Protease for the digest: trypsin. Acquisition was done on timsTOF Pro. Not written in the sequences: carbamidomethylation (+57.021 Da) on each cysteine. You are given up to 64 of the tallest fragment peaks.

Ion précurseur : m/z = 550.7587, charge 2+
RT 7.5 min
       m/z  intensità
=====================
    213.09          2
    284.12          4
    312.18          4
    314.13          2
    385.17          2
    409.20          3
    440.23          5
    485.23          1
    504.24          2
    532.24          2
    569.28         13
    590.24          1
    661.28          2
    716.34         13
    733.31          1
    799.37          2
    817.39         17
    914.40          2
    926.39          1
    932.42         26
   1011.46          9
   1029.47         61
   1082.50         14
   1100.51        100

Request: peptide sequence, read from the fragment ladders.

The uncharged mass of the precursor at m/z 550.7587 (2+) is 1099.503 Da.

y ions in order from the C-terminus, measured from water plus a proton (19.018):
y2 312.18: +293.16 = a gap that may be H + R (this step gives no order)
y3 440.23: +128.05 = Q
y4 569.28: +129.05 = E
y5 716.34: +147.06 = F
y6 817.39: +101.05 = T
y7 932.42: +115.03 = D
y8 1029.47: +97.05 = P
MH+ minus the last y ion: 71.04 = A

Reading from the N-terminal end, the b series starts at a proton (1.007):
b 284.12: +283.11 = a gap that may be P + W (this step gives no order)
b 385.17: +101.05 = T
b 532.24: +147.07 = F
b 661.28: +129.04 = E
b 926.39: +265.11 = a gap that may be H + Q (this step gives no order)
How far from the last b ion to MH+ minus water? 156.11 = R

b 926.39 plus y 312.18 differs from the neutral mass plus two protons by 137.05 = H

The peptide in the match is APDTFEQHR, at 1099.505 Da by calculation.

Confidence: high, 99%
Annotation: 213.09 = internal PD, 284.12 = b3, 312.18 = y2, 314.13 = internal PDT, 385.17 = b4, 409.20 = y6^2, 440.23 = y3, 504.24 = a5, 532.24 = b5, 569.28 = y4, 590.24 = internal PDTFE, 661.28 = b6, 716.34 = y5, 817.39 = y6, 914.40 = y7-18, 926.39 = b8, 932.42 = y7, 1011.46 = y8-18, 1029.47 = y8, 1100.51 = precursor